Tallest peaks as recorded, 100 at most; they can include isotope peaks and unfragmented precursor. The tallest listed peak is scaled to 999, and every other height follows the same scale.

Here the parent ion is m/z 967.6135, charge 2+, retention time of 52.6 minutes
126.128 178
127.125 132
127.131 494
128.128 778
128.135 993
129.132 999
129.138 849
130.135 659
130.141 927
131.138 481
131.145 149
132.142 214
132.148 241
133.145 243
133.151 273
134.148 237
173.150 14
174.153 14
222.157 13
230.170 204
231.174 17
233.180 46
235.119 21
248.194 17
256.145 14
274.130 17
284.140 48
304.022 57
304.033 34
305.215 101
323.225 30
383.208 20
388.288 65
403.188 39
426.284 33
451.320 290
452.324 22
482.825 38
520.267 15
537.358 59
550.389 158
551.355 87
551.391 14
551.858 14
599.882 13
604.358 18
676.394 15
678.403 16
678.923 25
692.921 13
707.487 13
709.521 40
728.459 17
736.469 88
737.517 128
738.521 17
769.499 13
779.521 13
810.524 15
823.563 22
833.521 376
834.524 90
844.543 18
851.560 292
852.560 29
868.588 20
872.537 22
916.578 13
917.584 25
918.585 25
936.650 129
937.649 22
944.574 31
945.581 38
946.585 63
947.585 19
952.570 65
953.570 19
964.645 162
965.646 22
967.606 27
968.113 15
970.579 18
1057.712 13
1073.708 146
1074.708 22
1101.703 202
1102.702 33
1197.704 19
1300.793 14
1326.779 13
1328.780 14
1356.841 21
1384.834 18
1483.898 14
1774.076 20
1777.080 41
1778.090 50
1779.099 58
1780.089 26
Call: [+304.2071]-K[+304.2071]NIHPWVK[+304.2071]
Probability correct: 0.99
Elemental formula: C73[13C]21H151N17[15N]6O19
Monoisotopic mass: 1933.2083 Da
Precursor mass error: +2.1 ppm
Matched intensity: 88%
Protein match: Carbamoyl-phosphate synthase [ammonia], mitochondrial (Cps1, P07756)
Neutral mass: 1933.212 Da
Annotated peaks:
tag reporter 126.128
tag reporter 127.125
tag reporter 127.131
tag reporter 128.128
tag reporter 128.135
tag reporter 129.132
tag reporter 129.138
tag reporter 130.135
tag reporter 130.141
tag reporter 131.138
tag reporter 131.145
tag reporter 132.142
tag reporter 132.148
tag reporter 133.145
tag reporter 133.151
tag reporter 134.148
int HP 235.119
int PW-28 256.145
int PW 284.140
whole tag 305.215
int PWV 383.208
y1 451.320
y1 isotope 452.324
int HPWV 520.267
y2 550.389
b4^2 551.355
y2 isotope 551.391
b4^2 isotope 551.858
b5^2 599.882
b6^2 692.921
a1 709.521
y3 736.469
b1 737.517
b1 isotope 738.521
a2 823.563
y4 833.521
y4 isotope 834.524
b2 851.560
b2 isotope 852.560
a3 936.650
a3 isotope 937.649
b3 964.645
b3 isotope 965.646
prec^2 967.606
prec^2 isotope 968.113
y5 970.579
a4 1073.708
a4 isotope 1074.708
b4 1101.703
b4 isotope 1102.702
y7 1197.704
a6 1356.841
b6 1384.834
b7 1483.898

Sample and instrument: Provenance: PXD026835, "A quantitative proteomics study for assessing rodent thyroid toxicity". Derived from Rattus norvegicus. Conditions of this sample: strain: Wistar (RjHan:WI), male; material: liver; fraction: 1. Proteolysis was carried out with trypsin. For these measurements the instrument was Q Exactive HF and fragmentation was done by HCD.